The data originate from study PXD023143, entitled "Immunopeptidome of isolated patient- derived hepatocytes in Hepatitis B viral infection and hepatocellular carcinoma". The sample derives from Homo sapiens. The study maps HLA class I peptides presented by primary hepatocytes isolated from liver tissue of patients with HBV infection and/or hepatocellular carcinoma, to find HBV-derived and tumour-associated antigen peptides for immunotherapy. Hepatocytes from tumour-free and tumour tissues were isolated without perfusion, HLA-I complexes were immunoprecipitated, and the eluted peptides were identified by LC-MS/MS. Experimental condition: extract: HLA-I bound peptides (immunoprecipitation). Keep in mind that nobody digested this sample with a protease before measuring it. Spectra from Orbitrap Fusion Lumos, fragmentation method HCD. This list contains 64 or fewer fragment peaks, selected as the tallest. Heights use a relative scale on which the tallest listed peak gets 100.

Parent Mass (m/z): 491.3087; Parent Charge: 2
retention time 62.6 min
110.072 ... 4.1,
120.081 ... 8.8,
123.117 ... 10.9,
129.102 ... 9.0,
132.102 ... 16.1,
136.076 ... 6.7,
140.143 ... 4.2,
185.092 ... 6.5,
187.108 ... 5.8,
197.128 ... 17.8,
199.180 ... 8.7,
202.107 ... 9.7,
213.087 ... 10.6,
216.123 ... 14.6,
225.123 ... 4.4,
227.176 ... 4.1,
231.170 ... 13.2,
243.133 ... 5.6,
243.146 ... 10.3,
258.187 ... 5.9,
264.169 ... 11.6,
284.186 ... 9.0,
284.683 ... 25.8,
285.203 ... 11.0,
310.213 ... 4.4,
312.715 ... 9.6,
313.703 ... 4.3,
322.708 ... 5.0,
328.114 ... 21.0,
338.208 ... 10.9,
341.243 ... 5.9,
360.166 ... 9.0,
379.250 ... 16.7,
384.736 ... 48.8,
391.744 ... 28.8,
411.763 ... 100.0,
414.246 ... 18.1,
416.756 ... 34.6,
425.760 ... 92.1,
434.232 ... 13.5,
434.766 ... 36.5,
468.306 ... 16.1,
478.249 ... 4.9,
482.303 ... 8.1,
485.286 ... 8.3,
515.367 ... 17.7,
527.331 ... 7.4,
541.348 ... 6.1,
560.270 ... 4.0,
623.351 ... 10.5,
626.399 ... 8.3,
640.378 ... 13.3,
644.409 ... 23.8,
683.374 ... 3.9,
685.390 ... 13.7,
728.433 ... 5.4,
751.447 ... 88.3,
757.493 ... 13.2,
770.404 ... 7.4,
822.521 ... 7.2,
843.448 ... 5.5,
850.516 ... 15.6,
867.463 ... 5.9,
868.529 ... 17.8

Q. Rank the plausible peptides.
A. [Gln->pyro-Glu]-QLLERKVL
Probability correct: 99%

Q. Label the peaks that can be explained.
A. {"y1": 132.10, "a2": 197.13, "internal-LL-CO": 199.18, "b2": 225.12, "internal-LL": 227.18, "y2": 231.17, "internal-LE": 243.13, "y4++": 258.19, "internal-RK": 285.20, "a3": 310.21, "y5-H2O++": 313.70, "y5++": 322.71, "b3": 338.21, "y6++": 379.25, "internal-ERK": 414.25, "b7-H2O++": 416.76, "b7++": 425.76, "parent-H2O++": 482.30, "y4": 515.37, "internal-LERK": 527.33, "b5": 623.35, "y5-H2O": 626.40, "y5": 644.41, "b6": 751.45, "y6": 757.49, "a7": 822.52, "b7": 850.52}

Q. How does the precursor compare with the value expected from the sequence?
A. The calculated m/z comes out at 491.3082, for an error of +1.0 ppm.

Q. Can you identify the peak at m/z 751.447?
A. The peak at m/z 751.447 is b6: the first 6 residues (QLLERK), charge 1+.

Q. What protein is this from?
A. BLOC-2 complex member HPS6 (HPS6, Q86YV9), residues 341 to 348.

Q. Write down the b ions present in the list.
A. b2, b3, b5, b6 and b7.